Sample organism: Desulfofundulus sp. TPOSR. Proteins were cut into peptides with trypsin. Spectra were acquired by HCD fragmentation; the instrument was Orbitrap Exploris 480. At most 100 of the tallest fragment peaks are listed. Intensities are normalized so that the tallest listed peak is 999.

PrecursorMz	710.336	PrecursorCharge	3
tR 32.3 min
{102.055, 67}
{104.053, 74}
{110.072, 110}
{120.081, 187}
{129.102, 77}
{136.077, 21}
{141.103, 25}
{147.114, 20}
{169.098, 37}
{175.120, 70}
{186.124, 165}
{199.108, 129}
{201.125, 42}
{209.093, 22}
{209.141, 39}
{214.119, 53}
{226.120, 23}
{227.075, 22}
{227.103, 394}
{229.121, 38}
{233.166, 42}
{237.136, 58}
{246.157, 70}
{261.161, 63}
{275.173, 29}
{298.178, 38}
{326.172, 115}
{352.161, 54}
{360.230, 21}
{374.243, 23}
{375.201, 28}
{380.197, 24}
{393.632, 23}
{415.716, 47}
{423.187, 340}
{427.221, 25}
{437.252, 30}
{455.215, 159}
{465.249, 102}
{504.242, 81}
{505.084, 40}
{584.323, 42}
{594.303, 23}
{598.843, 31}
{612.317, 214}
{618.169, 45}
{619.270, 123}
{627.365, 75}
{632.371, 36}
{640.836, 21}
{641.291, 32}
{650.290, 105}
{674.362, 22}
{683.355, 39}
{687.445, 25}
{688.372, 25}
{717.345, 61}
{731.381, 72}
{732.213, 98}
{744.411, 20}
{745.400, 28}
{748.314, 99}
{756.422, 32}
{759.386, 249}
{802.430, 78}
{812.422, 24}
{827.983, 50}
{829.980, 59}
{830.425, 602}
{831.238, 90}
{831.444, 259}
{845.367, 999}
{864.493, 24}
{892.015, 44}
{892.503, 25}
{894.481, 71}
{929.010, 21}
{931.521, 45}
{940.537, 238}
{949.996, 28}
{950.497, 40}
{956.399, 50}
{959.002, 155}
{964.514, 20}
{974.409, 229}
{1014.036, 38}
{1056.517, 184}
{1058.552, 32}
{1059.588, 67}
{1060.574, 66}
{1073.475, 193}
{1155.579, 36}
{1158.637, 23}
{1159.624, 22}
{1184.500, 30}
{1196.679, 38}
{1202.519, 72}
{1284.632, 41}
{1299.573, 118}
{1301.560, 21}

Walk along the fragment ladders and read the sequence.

The precursor sits at m/z 710.336 with charge 3+, so the neutral mass is 2127.986 Da.

The y ladder begins at 19.018 (water plus a proton) and is read from the C-terminus:
y1 175.120: +156.102 = R
y2 246.157: +71.037 = A
y3 375.201: +129.044 = E
y4 504.242: +129.041 = E
y5 619.270: +115.028 = D
y6 748.314: +129.044 = E
y7 845.367: +97.053 = P
y8 974.409: +129.042 = E
y9 1073.475: +99.066 = V
y10 1202.519: +129.044 = E
y11 1299.573: +97.054 = P
Final y -> MH+: 829.42 = an unread stretch

From a start of one proton (1.007), the b ions read from the N-terminal end:
b2 237.136: +236.129 = a gap that could be H + V
b3 352.161: +115.025 = D
b4 465.249: +113.088 = L/I
b5 612.317: +147.068 = F
b6 759.386: +147.069 = F
b7 830.425: +71.039 = A
b9 1056.517: +226.092 = a gap that could be E + P
b10 1155.579: +99.062 = V
b11 1284.632: +129.053 = E

These steps get as far as [236.129]DLFFAPEVEPEDEEAR, leaving the gaps open. L = Leu or Ile.

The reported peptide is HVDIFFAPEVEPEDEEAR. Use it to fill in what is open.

The gap of 236.129 is HV, calculated 236.127.
The whole peptide comes to 2127.975 Da, against 2127.986 measured.

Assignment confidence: 99%
Peak identities: 175.120 is y1; 246.157 is y2; 375.201 is y3; 504.242 is y4; 619.270 is y5; 748.314 is y6; 845.367 is y7; 423.187 is y7²⁺; 974.409 is y8; 1073.475 is y9; 1202.519 is y10; 1299.573 is y11; 650.290 is y11²⁺; 237.136 is b2; 352.161 is b3; 465.249 is b4; 612.317 is b5; 759.386 is b6; 380.197 is b6²⁺; 830.425 is b7; 415.716 is b7²⁺; 1056.517 is b9; 1155.579 is b10; 1284.632 is b11; 956.399 is y8-H2O; 1184.500 is y10-H2O; 641.291 is y11-H2O²⁺; 594.303 is b5-H2O; 209.141 is a2; 437.252 is a4; 584.323 is a5; 802.430 is a7; 141.103 is int(AP-CO); 169.098 is int(AP); 199.108 is int(PE-CO); 201.125 is int(DI-CO); 209.093 is int(PE-H2O); 227.103 is int(PE); 229.121 is int(DI); 233.166 is int(IF-CO); 261.161 is int(IF); 326.172 is int(PEV); 455.215 is int(PEVE); 102.055 is immonium E; 110.072 is immonium H; 120.081 is immonium F